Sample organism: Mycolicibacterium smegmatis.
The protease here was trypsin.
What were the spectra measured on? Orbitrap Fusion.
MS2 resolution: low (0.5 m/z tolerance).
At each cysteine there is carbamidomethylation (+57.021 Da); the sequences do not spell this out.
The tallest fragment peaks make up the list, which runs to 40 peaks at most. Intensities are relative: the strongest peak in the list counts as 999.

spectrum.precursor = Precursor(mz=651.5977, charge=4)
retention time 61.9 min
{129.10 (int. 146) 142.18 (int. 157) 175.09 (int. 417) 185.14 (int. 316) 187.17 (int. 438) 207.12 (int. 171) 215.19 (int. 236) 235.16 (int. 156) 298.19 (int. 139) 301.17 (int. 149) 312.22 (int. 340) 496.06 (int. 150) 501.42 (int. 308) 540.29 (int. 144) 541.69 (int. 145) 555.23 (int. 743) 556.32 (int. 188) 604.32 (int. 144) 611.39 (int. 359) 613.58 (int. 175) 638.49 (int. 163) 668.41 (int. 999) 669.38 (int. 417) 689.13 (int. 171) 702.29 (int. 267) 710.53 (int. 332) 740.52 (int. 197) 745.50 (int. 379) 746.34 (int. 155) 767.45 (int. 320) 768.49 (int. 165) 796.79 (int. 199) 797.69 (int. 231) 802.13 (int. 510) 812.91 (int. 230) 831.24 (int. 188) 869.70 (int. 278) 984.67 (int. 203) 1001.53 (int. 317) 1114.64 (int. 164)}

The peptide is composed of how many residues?
24 amino acid residues.

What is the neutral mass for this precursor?
The expression (m/z − 1.00728) × 4 evaluates to 2602.362 Da.

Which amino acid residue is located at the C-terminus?
R (arginine).

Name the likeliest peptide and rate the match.
- LTTALHDLASTHIDLPHVIGGEHR, near certain, 99%

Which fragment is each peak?
175.09 [y1+]; 187.17 [a2+]; 215.19 [b2+]; 298.19 [b3-H2O+]; 312.22 [y2+]; 501.42 [y9++]; 555.23 [y5+]; 556.32 [y5+ iso1]; 668.41 [y6+]; 669.38 [y6+ iso1]; 702.29 [y19+++]; 740.52 [y13++]; 745.50 [b14++]; 767.45 [y7+]; 768.49 [y7+ iso1]; 802.13 [b15++]; 1001.53 [y9+]; 1114.64 [y10+]